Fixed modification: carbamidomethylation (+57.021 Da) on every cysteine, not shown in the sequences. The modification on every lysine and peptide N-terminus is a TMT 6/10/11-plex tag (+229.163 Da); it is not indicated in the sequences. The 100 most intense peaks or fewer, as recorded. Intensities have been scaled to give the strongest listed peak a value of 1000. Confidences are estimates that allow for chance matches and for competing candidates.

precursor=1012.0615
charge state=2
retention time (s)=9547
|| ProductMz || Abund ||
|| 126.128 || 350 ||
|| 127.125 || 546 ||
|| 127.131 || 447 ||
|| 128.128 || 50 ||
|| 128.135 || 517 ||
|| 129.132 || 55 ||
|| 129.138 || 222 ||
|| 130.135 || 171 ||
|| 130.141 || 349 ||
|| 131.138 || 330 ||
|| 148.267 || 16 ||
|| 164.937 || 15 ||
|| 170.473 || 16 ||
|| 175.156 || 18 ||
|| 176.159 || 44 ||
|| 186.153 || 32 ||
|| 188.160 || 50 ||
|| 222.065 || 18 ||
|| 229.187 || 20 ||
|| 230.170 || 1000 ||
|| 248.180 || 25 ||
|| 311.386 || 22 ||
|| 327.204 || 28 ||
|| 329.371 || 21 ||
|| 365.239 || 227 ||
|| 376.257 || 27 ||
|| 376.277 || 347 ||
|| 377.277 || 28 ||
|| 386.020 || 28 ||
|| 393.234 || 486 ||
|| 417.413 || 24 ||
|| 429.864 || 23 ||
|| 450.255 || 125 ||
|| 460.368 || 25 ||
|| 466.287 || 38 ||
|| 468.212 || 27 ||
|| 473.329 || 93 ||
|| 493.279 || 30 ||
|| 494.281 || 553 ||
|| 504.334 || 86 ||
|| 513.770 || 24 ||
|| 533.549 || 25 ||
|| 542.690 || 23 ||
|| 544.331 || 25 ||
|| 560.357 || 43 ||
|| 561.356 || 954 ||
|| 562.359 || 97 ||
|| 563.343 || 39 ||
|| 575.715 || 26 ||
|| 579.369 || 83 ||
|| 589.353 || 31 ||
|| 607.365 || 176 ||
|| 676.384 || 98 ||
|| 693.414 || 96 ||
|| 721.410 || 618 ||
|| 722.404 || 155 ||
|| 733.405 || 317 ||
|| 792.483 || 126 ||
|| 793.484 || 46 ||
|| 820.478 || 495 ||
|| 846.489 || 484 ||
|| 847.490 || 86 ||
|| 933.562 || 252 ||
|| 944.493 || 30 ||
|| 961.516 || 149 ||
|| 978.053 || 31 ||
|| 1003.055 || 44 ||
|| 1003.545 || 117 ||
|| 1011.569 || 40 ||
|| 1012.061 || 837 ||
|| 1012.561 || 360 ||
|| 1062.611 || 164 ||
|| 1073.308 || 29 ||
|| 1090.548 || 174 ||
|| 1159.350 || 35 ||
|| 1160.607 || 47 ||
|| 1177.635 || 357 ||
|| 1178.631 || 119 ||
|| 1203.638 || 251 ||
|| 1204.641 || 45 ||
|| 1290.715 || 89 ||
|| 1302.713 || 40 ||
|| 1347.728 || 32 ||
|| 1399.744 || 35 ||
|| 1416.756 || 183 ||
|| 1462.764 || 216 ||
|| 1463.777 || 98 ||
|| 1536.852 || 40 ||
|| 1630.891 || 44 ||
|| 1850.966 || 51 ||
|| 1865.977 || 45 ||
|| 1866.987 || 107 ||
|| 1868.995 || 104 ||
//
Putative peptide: YTLNVLEDLGDGQK
ID confidence: 99%
Could also be: n/a
Modifications: only the fixed ones; Molecular formula: C84[13C]8H149N19[15N]2O29; Explained intensity: 88%; Cleavages seen: 13 of 13; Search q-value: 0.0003; Taxon: Homo sapiens
Explained peaks: tag reporter = 126.128, tag reporter = 127.125, tag reporter = 127.131, tag reporter = 128.128, tag reporter = 128.135, tag reporter = 129.132, tag reporter = 129.138, tag reporter = 130.135, tag reporter = 130.141, tag reporter = 131.138, whole tag = 230.170, int LNV = 327.204, a1 = 365.239, y1 = 376.277, y1 M+1 = 377.277, b1 = 393.234, a2 = 466.287, b2 = 494.281, y2 = 504.334, y3-NH3 = 544.331, y3 = 561.356, y3 M+1 = 562.359, a3 = 579.369, b3-H2O = 589.353, b3 = 607.365, y4 = 676.384, a4 = 693.414, b4 = 721.410, y5 = 733.405, a5 = 792.483, a5 M+1 = 793.484, b5 = 820.478, y6 = 846.489, y6 M+1 = 847.490, b6 = 933.562, y7-NH3 = 944.493, y7 = 961.516, parent-H2O^2 = 1003.055, parent-NH3^2 = 1003.545, parent^2 = 1012.061, parent^2 M+1 = 1012.561, b7 = 1062.611, b8-NH3 = 1160.607, b8 = 1177.635, b8 M+1 = 1178.631, y9 = 1203.638, y9 M+1 = 1204.641, b9 = 1290.715, y10 = 1302.713, b10 = 1347.728, y11 = 1416.756, b11 = 1462.764, b11 M+1 = 1463.777, y13 = 1630.891

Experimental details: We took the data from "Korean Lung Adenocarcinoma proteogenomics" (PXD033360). Sample from Homo sapiens. Experimental condition: material: lung tissue; clinical group: never-smoker lung adenocarcinoma without EGFR or ALK alteration; extract: tryptic peptides, high-pH reversed-phase fraction, global proteome; fraction: 12. Digested with trypsin. Fragment spectra were generated by HCD and measured on Q Exactive.